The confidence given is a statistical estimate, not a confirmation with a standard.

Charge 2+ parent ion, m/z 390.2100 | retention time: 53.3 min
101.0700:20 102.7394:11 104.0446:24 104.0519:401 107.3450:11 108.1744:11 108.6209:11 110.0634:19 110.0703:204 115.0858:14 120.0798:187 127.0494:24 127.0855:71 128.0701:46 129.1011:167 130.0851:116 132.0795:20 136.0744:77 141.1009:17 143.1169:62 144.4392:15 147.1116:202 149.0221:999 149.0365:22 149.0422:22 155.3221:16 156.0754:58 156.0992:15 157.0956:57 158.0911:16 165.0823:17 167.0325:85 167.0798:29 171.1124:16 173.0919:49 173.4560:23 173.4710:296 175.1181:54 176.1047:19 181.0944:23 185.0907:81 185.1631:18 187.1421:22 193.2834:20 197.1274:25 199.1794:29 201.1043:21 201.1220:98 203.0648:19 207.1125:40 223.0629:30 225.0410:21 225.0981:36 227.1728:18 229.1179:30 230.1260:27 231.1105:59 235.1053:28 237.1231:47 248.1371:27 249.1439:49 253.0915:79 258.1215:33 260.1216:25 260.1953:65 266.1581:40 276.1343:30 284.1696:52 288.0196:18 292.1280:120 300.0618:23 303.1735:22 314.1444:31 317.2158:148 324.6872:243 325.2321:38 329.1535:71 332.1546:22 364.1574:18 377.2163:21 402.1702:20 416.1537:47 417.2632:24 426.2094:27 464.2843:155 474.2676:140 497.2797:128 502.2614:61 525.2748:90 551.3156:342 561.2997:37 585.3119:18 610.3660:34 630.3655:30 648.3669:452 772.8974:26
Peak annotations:
147.1116	y1 +K
260.1953	y2 +L
317.2158	y3 +G
464.2843	y4 +F
551.3156	y5 +S
648.3669	y6 +P
324.6872	y6++
129.1011	y1-H2O
130.0851	y1-NH3
201.1043	a2
292.1280	SFG internal
502.2614	PSFGL internal
104.0519	immonium M
120.0798	immonium F
Rank 1: MPSFGLK
Match confidence: 0.50
Alternative assignments: MPSFGIK (confidence 0.50)
Precursor neutral mass: 778.405 Da

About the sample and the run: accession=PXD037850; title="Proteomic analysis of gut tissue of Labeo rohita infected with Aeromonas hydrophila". Taxon: Labeo rohita. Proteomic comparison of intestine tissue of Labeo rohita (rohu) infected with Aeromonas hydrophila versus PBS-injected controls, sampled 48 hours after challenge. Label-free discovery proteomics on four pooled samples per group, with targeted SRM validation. The sample: material: intestine tissue; treatment: vehicle (PBS injection); time: 48 hours post infection. Proteins were cut into peptides with trypsin. The instrument was Orbitrap Fusion, and the fragmentation method was HCD.